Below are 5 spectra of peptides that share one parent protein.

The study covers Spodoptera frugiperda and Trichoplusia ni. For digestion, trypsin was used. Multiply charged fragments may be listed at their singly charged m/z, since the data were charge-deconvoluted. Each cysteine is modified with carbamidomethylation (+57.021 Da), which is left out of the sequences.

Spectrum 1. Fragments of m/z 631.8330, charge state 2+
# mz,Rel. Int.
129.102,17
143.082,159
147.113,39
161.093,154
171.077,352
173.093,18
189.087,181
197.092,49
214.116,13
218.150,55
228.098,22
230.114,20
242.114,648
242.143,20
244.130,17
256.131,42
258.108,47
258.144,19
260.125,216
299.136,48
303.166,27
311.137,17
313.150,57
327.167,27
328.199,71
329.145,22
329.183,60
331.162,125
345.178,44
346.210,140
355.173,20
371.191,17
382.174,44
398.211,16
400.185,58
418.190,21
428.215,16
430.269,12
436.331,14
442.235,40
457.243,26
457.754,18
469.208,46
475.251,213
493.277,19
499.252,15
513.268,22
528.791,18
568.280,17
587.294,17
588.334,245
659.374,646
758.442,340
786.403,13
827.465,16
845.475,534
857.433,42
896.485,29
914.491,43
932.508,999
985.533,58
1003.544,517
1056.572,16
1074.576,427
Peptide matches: {"STAASSVALEQAK": 0.99}
Ions assigned:
mz,ion
129.102,y_1-H2O
143.082,int AA
147.113,y_1
161.093,a_2
171.077,b_2-H2O
173.093,int TA
189.087,b_2
218.150,y_2
230.114,int AAS
242.114,b_3-H2O
244.130,int TAA
258.108,int EQ
258.144,int SVA
260.125,b_3
303.166,a_4
311.137,int EQA-H2O
313.150,b_4-H2O
328.199,y_3-H2O
329.145,int EQA
329.183,y_3-NH3
331.162,b_4
345.178,int ASSV
346.210,y_3
371.191,int LEQ
400.185,b_5-H2O
418.190,b_5
457.243,y_4-H2O
457.754,y_9-H2O²⁺
475.251,y_4
528.791,y_11-H2O²⁺
588.334,y_5
659.374,y_6
758.442,y_7
827.465,y_8-H2O
845.475,y_8
914.491,y_9-H2O
932.508,y_9
985.533,y_10-H2O
1003.544,y_10
1056.572,y_11-H2O
1074.576,y_11

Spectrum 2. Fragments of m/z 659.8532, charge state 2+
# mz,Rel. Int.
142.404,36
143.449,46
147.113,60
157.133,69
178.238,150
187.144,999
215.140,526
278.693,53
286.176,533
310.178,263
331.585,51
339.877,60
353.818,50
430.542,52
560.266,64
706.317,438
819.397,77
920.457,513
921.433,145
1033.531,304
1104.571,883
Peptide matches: {"TIAITIGHSDYK": 0.99}
Ions assigned:
mz,ion
147.113,y_1
187.144,a_2
215.140,b_2
286.176,b_3
310.178,y_2
706.317,y_6
819.397,y_7
920.457,y_8
1033.531,y_9
1104.571,y_10

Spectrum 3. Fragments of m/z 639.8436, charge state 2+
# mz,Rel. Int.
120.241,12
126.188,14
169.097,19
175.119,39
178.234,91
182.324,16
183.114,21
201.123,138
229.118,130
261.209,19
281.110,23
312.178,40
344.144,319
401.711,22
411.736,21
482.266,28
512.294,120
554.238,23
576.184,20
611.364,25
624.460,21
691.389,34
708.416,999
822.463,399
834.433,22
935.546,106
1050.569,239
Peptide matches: {"VEDLNPVSIHR": 0.99}
Ions assigned:
mz,ion
175.119,y_1
201.123,a_2
229.118,b_2
312.178,y_2
344.144,b_3
411.736,y_7²⁺
512.294,y_4
611.364,y_5
691.389,y_6-NH3
708.416,y_6
822.463,y_7
935.546,y_8
1050.569,y_9

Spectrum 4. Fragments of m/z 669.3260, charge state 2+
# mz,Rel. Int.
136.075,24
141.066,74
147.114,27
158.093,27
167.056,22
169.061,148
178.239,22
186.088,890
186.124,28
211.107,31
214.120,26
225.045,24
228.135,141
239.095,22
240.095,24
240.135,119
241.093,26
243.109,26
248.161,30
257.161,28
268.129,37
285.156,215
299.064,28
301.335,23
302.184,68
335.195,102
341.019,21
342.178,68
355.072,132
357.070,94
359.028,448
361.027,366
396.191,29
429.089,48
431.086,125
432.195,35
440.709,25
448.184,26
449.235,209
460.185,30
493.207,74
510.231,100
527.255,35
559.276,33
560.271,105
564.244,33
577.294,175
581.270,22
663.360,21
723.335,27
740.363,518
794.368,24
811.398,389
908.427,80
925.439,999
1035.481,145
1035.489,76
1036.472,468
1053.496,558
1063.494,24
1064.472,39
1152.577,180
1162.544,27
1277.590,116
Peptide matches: {"ANVQNAYQNSTK": 0.99}
Ions assigned:
mz,ion
136.075,Y immonium
147.114,y_1
158.093,a_2
169.061,b_2-NH3
186.088,b_2
186.124,int NV-CO
214.120,int NV
228.135,int VQ
243.109,int QN
248.161,y_2
257.161,a_3
268.129,b_3-NH3
285.156,b_3
335.195,y_3
342.178,int NVQ
396.191,b_4-NH3
449.235,y_4
493.207,int YQNS
510.231,b_5-NH3
527.255,b_5
559.276,y_5-H2O
560.271,y_5-NH3
577.294,y_5
581.270,b_6-NH3
723.335,y_6-NH3
740.363,y_6
794.368,y_7-NH3
811.398,y_7
908.427,y_8-NH3
925.439,y_8
1035.489,y_9-H2O
1036.472,y_9-NH3
1053.496,y_9
1152.577,y_10

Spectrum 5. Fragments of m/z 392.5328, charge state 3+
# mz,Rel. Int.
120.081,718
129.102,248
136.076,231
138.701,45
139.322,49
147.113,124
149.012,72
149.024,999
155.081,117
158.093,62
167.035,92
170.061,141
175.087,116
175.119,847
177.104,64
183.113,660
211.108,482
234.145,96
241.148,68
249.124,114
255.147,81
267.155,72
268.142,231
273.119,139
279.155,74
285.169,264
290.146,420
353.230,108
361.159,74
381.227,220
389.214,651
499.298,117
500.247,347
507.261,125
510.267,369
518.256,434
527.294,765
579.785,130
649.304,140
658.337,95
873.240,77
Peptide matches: {"QRIEMEVDR": 0.99}
Ions assigned:
mz,ion
158.093,y_1-NH3
175.119,y_1
255.147,b_4-H2O²⁺
267.155,b_2-H2O
268.142,b_2-NH3
273.119,y_2-NH3
285.169,b_2
290.146,y_2
381.227,b_3-NH3
389.214,y_3
499.298,a_4
500.247,y_4-H2O
510.267,b_4-NH3
518.256,y_4
527.294,b_4
649.304,y_5
658.337,b_5

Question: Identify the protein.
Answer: Vacuolar protein sorting-associated protein 13 (LOC113507727, A0A7E5X254, Trichoplusia ni).